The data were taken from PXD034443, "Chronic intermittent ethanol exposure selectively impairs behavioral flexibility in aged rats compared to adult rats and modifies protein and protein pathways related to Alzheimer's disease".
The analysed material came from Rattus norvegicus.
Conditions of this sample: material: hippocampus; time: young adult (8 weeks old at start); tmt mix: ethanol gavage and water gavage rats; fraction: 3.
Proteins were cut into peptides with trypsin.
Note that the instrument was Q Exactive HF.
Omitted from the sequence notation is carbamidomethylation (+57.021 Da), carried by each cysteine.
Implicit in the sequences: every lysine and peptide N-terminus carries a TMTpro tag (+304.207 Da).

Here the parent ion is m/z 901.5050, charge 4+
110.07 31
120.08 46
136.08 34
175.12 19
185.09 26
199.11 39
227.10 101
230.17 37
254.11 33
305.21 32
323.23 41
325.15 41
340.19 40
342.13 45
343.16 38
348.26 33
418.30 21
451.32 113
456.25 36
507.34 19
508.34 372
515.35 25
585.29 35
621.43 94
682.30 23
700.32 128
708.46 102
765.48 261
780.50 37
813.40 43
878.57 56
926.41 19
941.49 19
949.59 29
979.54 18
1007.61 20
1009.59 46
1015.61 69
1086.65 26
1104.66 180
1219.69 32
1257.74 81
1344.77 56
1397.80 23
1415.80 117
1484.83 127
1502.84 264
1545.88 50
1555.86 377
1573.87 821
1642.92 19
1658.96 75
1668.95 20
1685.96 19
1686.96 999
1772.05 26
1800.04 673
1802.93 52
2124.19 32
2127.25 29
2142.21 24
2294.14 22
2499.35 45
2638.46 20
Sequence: KYDLESASAILPSSALEDPELGSLGK
How sure: secure, 99%
Modifications: only the fixed ones | Chemical formula: C142[13C]21H267N31[15N]6O52 | Calculated monoisotopic mass: 3601.9912 Da | Matched intensity: 87% | From protein: Rab11 family-interacting protein 5 (Rab11fip5, A0A0G2K1W1) | Residues: 202-227 | Taxon: Rattus norvegicus | Observed mass: 3601.991 Da | Residues the ladder does not order: K1-D3, L4-E5, P12-A15, L16-E17
Assignments: 451.32 is y1+; 508.34 is y2+; 621.43 is y3+; 708.46 is y4+; 765.48 is y5+; 878.57 is y6+; 1007.61 is y7+; 1104.66 is y8+; 1219.69 is y9+; 1015.61 is b3+; 1257.74 is b5+; 1344.77 is b6+; 1415.80 is b7+; 1502.84 is b8+; 1573.87 is b9+; 1686.96 is b10+; 1800.04 is b11+; 2142.21 is b15+; 2499.35 is b18+; 1086.65 is y8-H2O+; 1397.80 is b7-H2O+; 1484.83 is b8-H2O+; 1555.86 is b9-H2O+; 1668.95 is b10-H2O+; 2124.19 is b15-H2O+; 1545.88 is a9+; 1658.96 is a10+; 1772.05 is a11+; 185.09 is int. PS; 199.11 is int. PE-CO; 227.10 is int. PE; 340.19 is int. PEL; 342.13 is int. EDP; 343.16 is int. PSSA; 456.25 is int. PSSAL; 585.29 is int. PSSALE; 136.08 is Y immonium; 305.21 is whole tag